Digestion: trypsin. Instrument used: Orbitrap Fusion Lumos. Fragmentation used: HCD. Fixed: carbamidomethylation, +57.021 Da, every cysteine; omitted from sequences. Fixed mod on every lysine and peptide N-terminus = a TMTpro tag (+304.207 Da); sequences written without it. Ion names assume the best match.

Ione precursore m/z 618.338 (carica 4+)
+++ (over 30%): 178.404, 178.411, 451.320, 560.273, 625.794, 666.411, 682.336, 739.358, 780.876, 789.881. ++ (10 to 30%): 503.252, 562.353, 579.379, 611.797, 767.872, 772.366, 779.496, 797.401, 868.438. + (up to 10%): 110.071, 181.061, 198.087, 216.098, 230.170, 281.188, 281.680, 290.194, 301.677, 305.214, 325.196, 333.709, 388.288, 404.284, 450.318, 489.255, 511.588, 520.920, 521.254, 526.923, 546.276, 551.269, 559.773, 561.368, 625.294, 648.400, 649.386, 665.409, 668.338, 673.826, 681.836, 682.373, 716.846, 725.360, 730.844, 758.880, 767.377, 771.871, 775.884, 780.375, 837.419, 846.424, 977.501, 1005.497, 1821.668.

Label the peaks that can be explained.
110.071: immonium H, 198.087: NT-H2O internal, 216.098: NT internal, 281.680: y2-NH3++, 290.194: y2++, 305.214: whole tag, 325.196: y3-NH3++, 333.709: y3++, 404.284: b1, 451.320: y1, 503.252: b6++, 551.269: b7-H2O++, 560.273: b7++, 561.368: y2-H2O, 562.353: y2-NH3, 579.379: y2, 625.794: b8++, 648.400: y3-H2O, 649.386: y3-NH3, 666.411: y3, 673.826: b9-NH3++, 682.336: b9++, 682.373: b3, 730.844: b10-NH3++, 739.358: b10++, 779.496: y4, 780.876: b11-H2O++, 789.881: b11++, 797.401: b4, 837.419: b12-H2O++, 846.424: b12++, 868.438: b5, 977.501: a6, 1005.497: b6

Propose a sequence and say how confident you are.
#1 VYDDAHNMLNTLISQK (0.99)

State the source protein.
Methionine synthase (MTR, Q99707), residues 1009 to 1024.

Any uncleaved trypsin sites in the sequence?
Zero missed sites.

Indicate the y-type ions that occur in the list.
y1, y2, y3 and y4.